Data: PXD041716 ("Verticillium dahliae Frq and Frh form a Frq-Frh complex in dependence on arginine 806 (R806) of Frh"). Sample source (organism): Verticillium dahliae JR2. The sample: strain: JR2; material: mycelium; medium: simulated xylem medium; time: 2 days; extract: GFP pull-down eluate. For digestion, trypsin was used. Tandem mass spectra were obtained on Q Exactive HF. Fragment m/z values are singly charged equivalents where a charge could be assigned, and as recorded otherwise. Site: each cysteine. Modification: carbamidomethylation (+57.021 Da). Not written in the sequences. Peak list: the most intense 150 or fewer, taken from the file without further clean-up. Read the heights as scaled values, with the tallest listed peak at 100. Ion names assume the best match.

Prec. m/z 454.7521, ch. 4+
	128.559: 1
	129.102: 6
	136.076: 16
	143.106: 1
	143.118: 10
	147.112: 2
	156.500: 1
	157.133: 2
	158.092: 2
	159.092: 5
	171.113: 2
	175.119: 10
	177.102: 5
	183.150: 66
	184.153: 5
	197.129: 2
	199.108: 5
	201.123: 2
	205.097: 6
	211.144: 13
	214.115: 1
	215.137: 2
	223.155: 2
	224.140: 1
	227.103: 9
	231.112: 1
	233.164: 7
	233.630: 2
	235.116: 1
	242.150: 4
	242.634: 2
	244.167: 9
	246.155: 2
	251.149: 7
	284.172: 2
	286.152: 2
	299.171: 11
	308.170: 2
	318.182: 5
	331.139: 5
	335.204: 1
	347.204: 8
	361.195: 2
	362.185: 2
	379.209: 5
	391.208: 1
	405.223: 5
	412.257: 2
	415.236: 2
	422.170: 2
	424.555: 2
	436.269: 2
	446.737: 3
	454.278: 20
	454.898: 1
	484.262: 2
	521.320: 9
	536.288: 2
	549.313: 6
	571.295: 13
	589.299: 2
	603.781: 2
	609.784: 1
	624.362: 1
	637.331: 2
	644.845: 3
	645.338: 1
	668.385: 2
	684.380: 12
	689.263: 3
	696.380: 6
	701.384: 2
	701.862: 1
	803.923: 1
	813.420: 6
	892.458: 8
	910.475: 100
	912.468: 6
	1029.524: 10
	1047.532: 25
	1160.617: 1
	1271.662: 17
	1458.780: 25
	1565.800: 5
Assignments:
mz,ion
143.12,internal GI-CO
158.09,y1-NH3
171.11,internal GI
175.12,y1
177.10,internal FG-CO
183.15,a2
184.15,a2+i
199.11,internal PE-CO
201.12,internal IS
205.10,internal FG
211.14,b2
223.16,internal LH-CO
227.10,internal PE
233.63,y4-H2O^2
242.15,internal IQ
242.63,y4^2
246.16,y2
251.15,internal LH
286.15,y5^2
299.17,internal GIQ
318.18,internal IFG
347.20,y3
379.21,internal QLH
412.26,internal GIQL
415.24,b4
446.74,y8-H2O^2
484.26,y4
571.30,y5
644.85,y11^2
684.38,y6
701.38,y12^2
813.42,y7
892.46,y8-H2O
910.48,y8
1029.52,y9-H2O
1047.53,y9
1160.62,y10
1271.66,y11-NH3
1458.78,y13
Peptide call: PIFGIQLHPEISHTAR
Est. probability: 0.99
Molecular formula: C83H130N24O22
Calculated mass: 1814.9792 Da
Precursor mass error: +0.1 ppm
Backbone bonds with an ion: 14 of 15
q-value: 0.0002
Measured neutral mass: 1814.979 Da
Order not fixed by the main ion series: P1-I2